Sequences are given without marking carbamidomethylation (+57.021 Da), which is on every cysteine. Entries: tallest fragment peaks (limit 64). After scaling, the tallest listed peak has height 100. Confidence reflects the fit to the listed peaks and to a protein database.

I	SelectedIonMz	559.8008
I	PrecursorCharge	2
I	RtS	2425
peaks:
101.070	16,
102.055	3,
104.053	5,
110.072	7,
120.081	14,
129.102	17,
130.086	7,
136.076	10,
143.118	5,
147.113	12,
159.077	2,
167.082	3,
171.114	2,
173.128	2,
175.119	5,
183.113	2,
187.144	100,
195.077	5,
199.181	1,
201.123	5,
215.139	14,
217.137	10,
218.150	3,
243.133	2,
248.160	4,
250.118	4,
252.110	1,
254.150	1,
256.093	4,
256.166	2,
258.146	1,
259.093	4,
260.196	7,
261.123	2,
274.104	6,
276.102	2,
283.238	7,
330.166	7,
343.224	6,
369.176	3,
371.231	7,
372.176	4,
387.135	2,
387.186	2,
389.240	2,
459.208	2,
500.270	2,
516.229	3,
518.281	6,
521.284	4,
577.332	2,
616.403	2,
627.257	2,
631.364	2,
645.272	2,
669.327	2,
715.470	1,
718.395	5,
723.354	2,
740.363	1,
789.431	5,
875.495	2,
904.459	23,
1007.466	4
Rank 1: TIDASIEELK (confidence 99%)
Modifications: none | Molecular formula: C48H83N11O19 | Monoisotopic mass: 1117.5867 Da | Matched intensity: 63% | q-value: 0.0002 | Measured neutral mass: 1117.587 Da | Residues whose order the peaks leave open: T1-I2
Marked peaks: 102.055 is Imm-E, 129.102 is y(1)-H2O, 130.086 is y(1)-NH3, 147.113 is y(1), 159.077 is internal AS, 173.128 is internal SI-CO, 183.113 is internal SI-H2O, 187.144 is a(2), 201.123 is internal SI, 215.139 is b(2), 243.133 is internal IE, 256.093 is internal DAS-H2O, 259.093 is internal EE, 260.196 is y(2), 274.104 is internal DAS, 330.166 is b(3), 371.231 is y(3)-H2O, 372.176 is internal IEE, 387.186 is internal IDAS, 389.240 is y(3), 459.208 is internal SIEE, 500.270 is y(4)-H2O, 518.281 is y(4), 631.364 is y(5), 718.395 is y(6), 789.431 is y(7), 904.459 is y(8)

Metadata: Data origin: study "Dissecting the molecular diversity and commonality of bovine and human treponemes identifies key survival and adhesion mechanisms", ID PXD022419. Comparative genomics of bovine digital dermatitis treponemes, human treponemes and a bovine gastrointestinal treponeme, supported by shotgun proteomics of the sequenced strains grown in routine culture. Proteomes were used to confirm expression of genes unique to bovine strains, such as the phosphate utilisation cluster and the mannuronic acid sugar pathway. Sample conditions: organism: Treponema pedis; material: cell pellet. Enzyme: trypsin. For these measurements the instrument was Q Exactive.